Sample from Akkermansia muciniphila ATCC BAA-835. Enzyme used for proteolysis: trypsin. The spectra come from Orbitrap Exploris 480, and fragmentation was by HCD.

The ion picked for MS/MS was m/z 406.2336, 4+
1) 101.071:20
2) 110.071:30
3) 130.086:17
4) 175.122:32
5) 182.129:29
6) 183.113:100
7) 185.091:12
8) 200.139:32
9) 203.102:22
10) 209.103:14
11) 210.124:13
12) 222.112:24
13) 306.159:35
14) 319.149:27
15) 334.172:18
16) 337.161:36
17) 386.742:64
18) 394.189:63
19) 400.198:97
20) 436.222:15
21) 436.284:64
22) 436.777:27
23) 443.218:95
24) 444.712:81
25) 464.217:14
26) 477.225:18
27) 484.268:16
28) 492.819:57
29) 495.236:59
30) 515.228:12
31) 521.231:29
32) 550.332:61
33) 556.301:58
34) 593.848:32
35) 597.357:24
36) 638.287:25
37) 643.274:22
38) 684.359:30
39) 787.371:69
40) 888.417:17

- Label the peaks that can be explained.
  386.742 [y6^2+] | 492.819 [y8^2+] | 550.332 [y9^2+] | 593.848 [y10^2+] | 209.103 [b2] | 337.161 [b3] | 638.287 [b6] | 319.149 [b3-H2O] | 101.071 [imm(Q)] | 110.071 [imm(H)]

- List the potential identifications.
  HAQVSDLVIERAKR
Posterior probability: 99%
Likely also present: QVTTCQLHMR, 3+, precursor 406.20. Ions: 306.159 [y2] | 443.218 [y3] | 556.301 [y4] | 684.359 [y5] | 787.371 [y6] | 888.417 [y7]